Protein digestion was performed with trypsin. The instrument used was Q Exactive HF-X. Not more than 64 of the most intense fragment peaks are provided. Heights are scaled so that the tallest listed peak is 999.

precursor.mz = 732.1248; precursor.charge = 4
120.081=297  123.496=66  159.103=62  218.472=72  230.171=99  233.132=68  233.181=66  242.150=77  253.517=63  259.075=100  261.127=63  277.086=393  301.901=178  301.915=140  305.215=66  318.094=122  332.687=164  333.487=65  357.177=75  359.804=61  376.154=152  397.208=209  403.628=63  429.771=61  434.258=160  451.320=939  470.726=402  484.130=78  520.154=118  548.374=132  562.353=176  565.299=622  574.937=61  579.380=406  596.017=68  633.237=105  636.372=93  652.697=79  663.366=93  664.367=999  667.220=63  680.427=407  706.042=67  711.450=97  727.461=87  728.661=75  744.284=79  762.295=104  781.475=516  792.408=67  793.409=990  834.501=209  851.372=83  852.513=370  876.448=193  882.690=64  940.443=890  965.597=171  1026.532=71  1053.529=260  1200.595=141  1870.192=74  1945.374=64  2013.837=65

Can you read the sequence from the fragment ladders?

The 4+ precursor ion, m/z 732.1248, has neutral mass 2924.470 Da.

Here is the y series, read from the C-terminus and starting from water plus a proton (19.018):
y1 451.320: +432.302 = K(+304.21)
y2 579.380: +128.060 = Q
y3 680.427: +101.047 = T
y4 781.475: +101.048 = T
y5 852.513: +71.038 = A
y6 965.597: +113.084 = L/I
What is left from the last y ion to MH+: 1959.88 = an unread stretch

Stepping through the b ions from the N-terminus, beginning from a proton (1.007):
b1 434.258: +433.251 = E with the terminal +304.21
b2 565.299: +131.041 = M
b3 664.367: +99.068 = V
b4 793.409: +129.042 = E
b5 940.443: +147.034 = M(+15.99)
b6 1053.529: +113.086 = L/I
b7 1200.595: +147.066 = F

From b 1200.595, y 965.597 and the neutral mass: 760.29 = an unread stretch

That gives [+304.2071]-EMVEM[+15.9949]LF<760.29>LATTQK[+304.2071]; these steps do not settle the rest. L is written for L/I.

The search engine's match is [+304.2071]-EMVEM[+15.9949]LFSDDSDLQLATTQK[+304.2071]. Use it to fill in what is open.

SDDSDLQ accounts for the 760.29 gap (calc. 760.288).
Peptide mass: 2924.464 Da (calculated).

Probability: 0.99
Fragment annotation:
ion	m/z
imm(F)	120.08
internal-M[+15.9949]L-CO	233.13
internal-LQ	242.15
internal-EM[+15.9949]-H2O	259.08
internal-M[+15.9949]L	261.13
internal-EM[+15.9949]	277.09
whole tag	305.22
internal-SDD	318.09
internal-DLQ	357.18
internal-VEM[+15.9949]	376.15
b1	434.26
y1	451.32
y2-NH3	562.35
b2	565.30
y2	579.38
a3	636.37
b3	664.37
y3	680.43
y4	781.48
b4	793.41
y5-H2O	834.50
y5	852.51
b5-CH4SO	876.45
b5	940.44
y6	965.60
b6	1053.53
b7	1200.60